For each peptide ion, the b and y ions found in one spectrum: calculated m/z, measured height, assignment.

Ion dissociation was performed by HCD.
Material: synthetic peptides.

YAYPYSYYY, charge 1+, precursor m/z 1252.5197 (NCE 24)
• 235.108(1%) [b(2)]
• 345.145(2%) [y(2)]
• 398.171(5%) [b(3)]
• 495.224(6%) [b(4)]
• 508.208(1%) [y(3)]
• 595.240(2%) [y(4)]
• 658.287(9%) [b(5)]
• 745.319(25%) [b(6)]
• 758.303(1%) [y(5)]
• 855.356(100%) [y(6)]
• 908.383(41%) [b(7)]
• 1018.419(32%) [y(7)]
• 1071.446(27%) [b(8)]
• 1089.456(1%) [y(8)]

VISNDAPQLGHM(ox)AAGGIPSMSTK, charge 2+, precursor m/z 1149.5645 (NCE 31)
• 147.113(7%) [y(1)]
• 213.160(7%) [b(2)]
• 248.160(7%) [y(2)]
• 335.193(16%) [y(3)]
• 466.233(12%) [y(4)]
• 600.299(6%) [b(6)]
• 650.318(100%) [y(6)]
• 849.919(31%) [y(17)²⁺]
• 877.445(15%) [y(9)]
• 885.437(18%) [y(18)²⁺]
• 948.482(8%) [y(10)]
• 1019.519(8%) [y(11)]
• 1043.488(7%) [y(21)²⁺]
• 1132.575(12%) [b(11)]
• 1166.554(5%) [y(12)]
• 1303.613(6%) [y(13)]
• 1360.635(10%) [y(14)]
• 1421.684(6%) [b(14)]
• 1473.719(7%) [y(15)]
• 1535.727(6%) [b(16)]
• 1648.811(17%) [b(17)]
• 1698.830(11%) [y(17)]

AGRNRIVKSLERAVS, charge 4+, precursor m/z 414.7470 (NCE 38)
• 106.050(47%) [y(1)]
• 129.066(4%) [b(2)]
• 205.118(2%) [y(2)]
• 278.159(48%) [b(5)²⁺]
• 285.167(6%) [b(3)]
• 328.202(15%) [b(9)³⁺]
• 334.701(14%) [b(6)²⁺]
• 365.896(2%) [b(10)³⁺]
• 384.235(20%) [b(7)²⁺]
• 432.257(18%) [y(4)]
• 445.259(1%) [y(8)²⁺]
• 448.283(61%) [b(8)²⁺]
• 460.944(100%) [b(12)³⁺]
• 484.623(15%) [b(13)³⁺]
• 491.799(6%) [b(9)²⁺]
• 517.646(2%) [b(14)³⁺]
• 548.341(4%) [b(10)²⁺]
• 561.299(39%) [y(5)]
• 612.862(19%) [b(11)²⁺]
• 629.385(3%) [y(11)²⁺]
• 668.395(5%) [b(6)]
• 674.383(13%) [y(6)]
• 686.407(1%) [y(12)²⁺]
• 726.431(2%) [b(13)²⁺]
• 761.415(10%) [y(7)]
• 767.464(3%) [b(7)]
• 889.510(1%) [y(8)]

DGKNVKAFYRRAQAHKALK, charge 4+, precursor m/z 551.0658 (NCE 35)
• 147.113(100%) [y(1)]
• 173.056(16%) [b(2)]
• 260.197(28%) [y(2)]
• 301.151(6%) [b(3)]
• 331.234(9%) [y(3)]
• 415.194(8%) [b(4)]
• 512.267(6%) [b(9)²⁺]
• 512.279(6%) [b(13)³⁺]
• 514.262(6%) [b(5)]
• 563.334(9%) [y(14)³⁺]
• 581.645(10%) [b(15)³⁺]
• 596.357(16%) [y(15)³⁺]
• 624.343(35%) [b(16)³⁺]
• 634.371(93%) [y(16)³⁺]
• 642.357(53%) [b(6)]
• 648.022(29%) [b(17)³⁺]
• 671.397(7%) [y(11)²⁺]
• 677.069(12%) [y(17)³⁺]
• 685.717(32%) [b(18)³⁺]
• 696.076(6%) [y(18)³⁺]

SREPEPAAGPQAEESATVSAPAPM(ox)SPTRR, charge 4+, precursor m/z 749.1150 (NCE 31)
• 175.119(9%) [y(1)]
• 348.669(10%) [b(6)²⁺]
• 373.183(11%) [b(3)]
• 384.188(17%) [b(7)²⁺]
• 419.706(15%) [b(8)²⁺]
• 430.724(4%) [y(7)²⁺]
• 448.217(14%) [b(9)²⁺]
• 496.743(10%) [b(10)²⁺]
• 514.769(15%) [y(9)²⁺]
• 550.287(13%) [y(10)²⁺]
• 560.773(21%) [b(11)²⁺]
• 593.803(52%) [y(11)²⁺]
• 596.291(30%) [b(12)²⁺]
• 599.278(60%) [b(5)]
• 643.338(24%) [y(12)²⁺]
• 660.813(9%) [b(13)²⁺]
• 693.862(52%) [y(13)²⁺]
• 696.331(7%) [b(6)]
• 700.344(39%) [y(20)³⁺]
• 719.352(7%) [y(21)³⁺]
• 725.334(9%) [b(14)²⁺]
• 729.380(36%) [y(14)²⁺]
• 743.031(5%) [y(22)³⁺]
• 767.368(42%) [b(7)]
• 768.850(6%) [b(15)²⁺]
• 772.896(69%) [y(15)²⁺]
• 837.417(59%) [y(16)²⁺]
• 838.405(88%) [b(8)]
• 874.426(4%) [y(26)³⁺]
• 895.427(100%) [b(9)]
• 901.939(59%) [y(17)²⁺]
• 937.457(72%) [y(18)²⁺]
• 969.474(7%) [y(28)³⁺]
• 992.480(7%) [b(10)]
• 1001.487(16%) [y(19)²⁺]
• 1050.013(19%) [y(20)²⁺]
• 1078.524(15%) [y(21)²⁺]
• 1114.042(7%) [y(22)²⁺]
• 1120.538(11%) [b(11)]
• 1191.575(6%) [b(12)]

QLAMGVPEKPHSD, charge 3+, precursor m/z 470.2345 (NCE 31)
• 134.045(2%) [y(1)]
• 221.077(9%) [y(2)]
• 242.150(5%) [b(2)]
• 313.187(1%) [b(3)]
• 358.136(5%) [y(3)]
• 405.193(100%) [y(7)²⁺]
• 454.727(4%) [y(8)²⁺]
• 455.188(37%) [y(4)]
• 483.238(52%) [y(9)²⁺]
• 501.249(3%) [b(5)]
• 548.758(5%) [y(10)²⁺]
• 583.283(17%) [y(5)]
• 584.277(7%) [y(11)²⁺]
• 712.326(13%) [y(6)]
• 809.379(70%) [y(7)]
• 908.447(2%) [y(8)]
• 954.508(1%) [b(9)]
• 965.469(4%) [y(9)]

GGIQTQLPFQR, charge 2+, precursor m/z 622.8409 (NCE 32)
• 115.050(1%) [b(2)]
• 175.119(9%) [y(1)]
• 228.134(14%) [b(3)]
• 303.178(4%) [y(2)]
• 356.193(5%) [b(4)]
• 450.246(4%) [y(3)]
• 457.241(4%) [b(5)]
• 547.299(100%) [y(4)]
• 585.299(3%) [b(6)]
• 660.383(39%) [y(5)]
• 698.383(3%) [b(7)]
• 788.441(30%) [y(6)]
• 889.489(64%) [y(7)]
• 1017.548(19%) [y(8)]

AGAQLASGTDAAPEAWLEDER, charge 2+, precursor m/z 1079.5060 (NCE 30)
• 129.066(4%) [b(2)]
• 175.119(7%) [y(1)]
• 200.103(18%) [b(3)]
• 304.162(35%) [y(2)]
• 328.162(28%) [b(4)]
• 419.188(9%) [y(3)]
• 441.246(20%) [b(5)]
• 512.283(15%) [b(6)]
• 548.231(10%) [y(4)]
• 599.315(5%) [b(7)]
• 661.315(18%) [y(5)]
• 847.394(16%) [y(6)]
• 872.411(4%) [b(10)]
• 918.432(12%) [y(7)]
• 943.448(6%) [b(11)]
• 1014.485(8%) [b(12)]
• 1015.477(3%) [y(19)²⁺]
• 1047.474(6%) [y(8)]
• 1144.527(100%) [y(9)]
• 1215.564(26%) [y(10)]
• 1286.601(31%) [y(11)]
• 1401.628(19%) [y(12)]
• 1502.676(11%) [y(13)]
• 1559.697(31%) [y(14)]
• 1646.729(47%) [y(15)]
• 1717.766(27%) [y(16)]
• 1830.850(5%) [y(17)]

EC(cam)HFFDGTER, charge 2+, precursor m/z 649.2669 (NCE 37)
• 175.119(37%) [y(1)]
• 427.139(32%) [b(3)]
• 462.231(92%) [y(4)]
• 504.730(27%) [y(8)²⁺]
• 574.208(7%) [b(4)]
• 577.258(26%) [y(5)]
• 724.326(89%) [y(6)]
• 871.394(100%) [y(7)]
• 1008.453(25%) [y(8)]

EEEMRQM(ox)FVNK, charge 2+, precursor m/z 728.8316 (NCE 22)
• 147.113(32%) [y(1)]
• 259.092(5%) [b(2)]
• 261.156(100%) [y(2)]
• 360.224(22%) [y(3)]
• 388.135(8%) [b(3)]
• 475.689(5%) [b(7)²⁺]
• 507.293(11%) [y(4)]
• 535.268(40%) [y(8)²⁺]
• 549.223(14%) [b(8)²⁺]
• 598.757(7%) [b(9)²⁺]
• 599.789(60%) [y(9)²⁺]
• 654.328(11%) [y(5)]
• 655.779(14%) [b(10)²⁺]
• 664.310(43%) [y(10)²⁺]
• 675.277(11%) [b(5)]
• 782.387(7%) [y(6)]
• 803.335(10%) [b(6)]
• 950.371(15%) [b(7)]
• 1097.439(18%) [b(8)]
• 1196.507(77%) [b(9)]
• 1310.550(28%) [b(10)]

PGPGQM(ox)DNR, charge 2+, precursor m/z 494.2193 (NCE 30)
• 155.081(25%) [b(2)]
• 175.119(13%) [y(1)]
• 289.162(61%) [y(2)]
• 404.189(3%) [y(3)]
• 417.182(100%) [y(7)²⁺]
• 445.693(40%) [y(8)²⁺]
• 551.224(10%) [y(4)]
• 679.283(3%) [y(5)]
• 699.277(23%) [b(7)]
• 736.304(20%) [y(6)]
• 833.357(11%) [y(7)]
• 890.378(36%) [y(8)]

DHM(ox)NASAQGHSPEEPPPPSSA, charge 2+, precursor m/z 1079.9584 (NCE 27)
• 253.093(5%) [b(2)]
• 458.225(45%) [y(5)]
• 555.277(49%) [y(6)]
• 585.209(8%) [b(5)]
• 652.330(100%) [y(7)]
• 689.776(5%) [b(13)²⁺]
• 802.823(18%) [b(15)²⁺]
• 851.350(26%) [b(16)²⁺]
• 871.336(5%) [b(8)]
• 899.876(12%) [b(17)²⁺]
• 991.919(6%) [b(19)²⁺]
• 1007.468(9%) [y(10)]
• 1065.417(8%) [b(10)]
• 1152.449(10%) [b(11)]
• 1378.544(7%) [b(13)]
• 1507.587(63%) [b(14)]
• 1574.708(5%) [y(16)]
• 1604.639(19%) [b(15)]
• 1701.692(6%) [b(16)]

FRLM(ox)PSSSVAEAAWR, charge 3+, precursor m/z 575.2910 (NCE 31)
• 175.119(100%) [y(1)]
• 282.652(3%) [b(4)²⁺]
• 331.178(3%) [b(5)²⁺]
• 352.180(5%) [y(6)²⁺]
• 361.198(19%) [y(2)]
• 374.694(21%) [b(6)²⁺]
• 417.261(4%) [b(3)]
• 432.235(30%) [y(3)]
• 461.726(4%) [b(8)²⁺]
• 503.272(51%) [y(4)]
• 511.260(6%) [b(9)²⁺]
• 546.779(4%) [b(10)²⁺]
• 564.296(32%) [b(4)]
• 632.315(47%) [y(5)]
• 661.349(5%) [b(5)]
• 703.352(77%) [y(6)]
• 748.381(11%) [b(6)]
• 802.421(13%) [y(7)]
• 835.413(6%) [b(7)]
• 889.453(7%) [y(8)]
• 922.445(21%) [b(8)]
• 976.485(12%) [y(9)]
• 1021.514(10%) [b(9)]
• 1092.551(3%) [b(10)]